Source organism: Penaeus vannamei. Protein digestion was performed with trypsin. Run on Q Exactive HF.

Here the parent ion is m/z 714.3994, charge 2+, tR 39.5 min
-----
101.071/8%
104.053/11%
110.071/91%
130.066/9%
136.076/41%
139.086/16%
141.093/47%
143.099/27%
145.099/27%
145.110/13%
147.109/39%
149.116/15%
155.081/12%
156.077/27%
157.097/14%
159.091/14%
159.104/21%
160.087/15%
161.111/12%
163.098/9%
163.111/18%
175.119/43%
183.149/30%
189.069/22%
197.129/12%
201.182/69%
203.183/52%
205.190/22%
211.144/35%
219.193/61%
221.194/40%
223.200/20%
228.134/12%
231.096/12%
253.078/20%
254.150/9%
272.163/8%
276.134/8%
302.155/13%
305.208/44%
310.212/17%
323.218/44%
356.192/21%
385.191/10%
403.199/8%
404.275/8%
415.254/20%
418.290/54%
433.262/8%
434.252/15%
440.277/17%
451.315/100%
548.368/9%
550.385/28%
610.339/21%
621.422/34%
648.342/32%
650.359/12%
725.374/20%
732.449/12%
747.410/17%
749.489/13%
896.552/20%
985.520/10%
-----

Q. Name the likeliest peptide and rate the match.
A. MGLTEFQAVK[iTRAQ8plex]
Match probability: 99%
Alternative assignments: none

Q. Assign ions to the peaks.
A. [(451.315, "y1"), (621.422, "y3"), (550.385, "y2"), (189.069, "b2"), (896.552, "y5"), (302.155, "b3"), (749.489, "y4"), (732.449, "y4-NH3"), (104.053, "immonium M"), (385.191, "b4-H2O"), (101.071, "immonium Q"), (403.199, "b4")]

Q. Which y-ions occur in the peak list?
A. y1, y2, y3, y4 and y5.

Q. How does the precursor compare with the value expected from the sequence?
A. The computed m/z is 714.3971; the error is therefore +3.2 ppm.

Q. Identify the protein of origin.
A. Arginine kinase Lit v 2 (B0FRF9), residues 331 to 340; it is shared, with other genes numbering 3.

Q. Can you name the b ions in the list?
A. b2, b3 and b4.